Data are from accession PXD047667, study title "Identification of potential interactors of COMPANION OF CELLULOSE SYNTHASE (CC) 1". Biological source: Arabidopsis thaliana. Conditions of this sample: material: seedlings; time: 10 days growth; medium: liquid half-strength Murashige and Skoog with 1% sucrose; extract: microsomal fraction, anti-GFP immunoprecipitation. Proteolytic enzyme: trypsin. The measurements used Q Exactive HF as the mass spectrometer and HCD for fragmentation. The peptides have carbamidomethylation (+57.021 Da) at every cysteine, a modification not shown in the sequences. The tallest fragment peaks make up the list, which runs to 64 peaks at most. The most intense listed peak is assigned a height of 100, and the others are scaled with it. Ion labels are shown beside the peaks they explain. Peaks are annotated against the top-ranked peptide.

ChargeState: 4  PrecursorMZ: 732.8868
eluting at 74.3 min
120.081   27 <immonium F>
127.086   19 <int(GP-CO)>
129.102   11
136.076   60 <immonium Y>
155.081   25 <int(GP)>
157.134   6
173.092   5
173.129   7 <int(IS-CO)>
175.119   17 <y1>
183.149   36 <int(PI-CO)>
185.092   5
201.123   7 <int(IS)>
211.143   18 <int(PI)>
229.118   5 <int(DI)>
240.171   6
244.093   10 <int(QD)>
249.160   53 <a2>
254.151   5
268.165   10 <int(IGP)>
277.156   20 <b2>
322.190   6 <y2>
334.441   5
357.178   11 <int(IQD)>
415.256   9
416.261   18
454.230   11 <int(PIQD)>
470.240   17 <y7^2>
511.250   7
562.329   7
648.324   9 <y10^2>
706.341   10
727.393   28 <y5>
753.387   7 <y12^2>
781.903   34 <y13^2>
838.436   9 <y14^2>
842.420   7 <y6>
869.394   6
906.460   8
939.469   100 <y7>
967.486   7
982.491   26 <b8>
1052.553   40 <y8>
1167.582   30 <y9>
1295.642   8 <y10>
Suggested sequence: YIYDKDIAISAIGPIQDLPDYNKFR [0.99]
Modifications: none | Chemical formula: C136H206N32O40 | Error: +3.8 ppm | Share of listed intensity explained: 85% | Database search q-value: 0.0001 | Observed mass: 2927.518 Da | Residues whose order the peaks leave open: Y1-I2, Y3-A8, I9-A11, P14-I15, Y21-K23